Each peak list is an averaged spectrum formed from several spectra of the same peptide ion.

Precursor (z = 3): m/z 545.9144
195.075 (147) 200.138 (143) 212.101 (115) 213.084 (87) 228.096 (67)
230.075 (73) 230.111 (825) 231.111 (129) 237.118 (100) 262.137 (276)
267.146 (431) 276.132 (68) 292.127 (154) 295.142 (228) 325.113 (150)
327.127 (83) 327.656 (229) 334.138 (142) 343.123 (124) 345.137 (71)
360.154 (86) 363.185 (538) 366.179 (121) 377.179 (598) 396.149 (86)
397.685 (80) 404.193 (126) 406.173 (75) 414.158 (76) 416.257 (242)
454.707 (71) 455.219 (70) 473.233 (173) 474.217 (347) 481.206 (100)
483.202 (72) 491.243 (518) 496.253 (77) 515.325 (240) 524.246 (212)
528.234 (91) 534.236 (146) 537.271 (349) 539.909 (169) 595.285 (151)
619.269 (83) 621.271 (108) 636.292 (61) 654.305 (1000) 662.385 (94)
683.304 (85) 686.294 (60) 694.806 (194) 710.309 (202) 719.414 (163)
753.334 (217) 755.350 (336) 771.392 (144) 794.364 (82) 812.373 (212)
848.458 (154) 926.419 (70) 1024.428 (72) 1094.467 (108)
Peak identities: y_2 +DK (262.14) | y_3 +T (363.19) | y_4 +Q (491.24) | y_5 +Y (654.31) | y_5++ (327.66) | y_6 +T (755.35) | y_7 +G (812.37) | y_8 +N (926.42) | b_2 +TQ (230.11) | b_3 +F (377.18) | b_4 +F (524.25) | b_5 +A (595.29) | b_6 +D (710.31) | y_4-H2O (473.23) | y_4-NH3 (474.22) | y_4-H2O++ (237.12) | y_5-H2O (636.29) | y_7-H2O (794.36) | y_7-H2O++ (397.69) | y_8-H2O++ (454.71) | y_10-H2O (1094.47) | y_11-H2O++ (621.27) | y_12-H2O++ (694.81) | b_2-H2O (212.10) | b_2-NH3 (213.08) | b_3-NH3 (360.15) | a_4 (496.25) | prec-H2O+++ (539.91) | int. DN (230.08) | int. FF-CO (267.15) | int. QF (276.13) | int. YQ (292.13) | int. FF (295.14) | int. QTD-H2O (327.13) | int. FAD (334.14) | int. QTD (345.14) | int. FFA (366.18) | int. FFAD (481.21) | b_2 M+1 (231.11)
Best match: TQFFADNGTYQTDK (confidence 0.99)
PTMs: none | Molecular formula: C72H102N18O26 | Calculated monoisotopic mass: 1634.7213 Da | Intensity explained: 72% | Bonds covered: 11 of 13

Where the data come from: Sample source (organism): Zea mays. Tandem mass spectra were obtained by CID.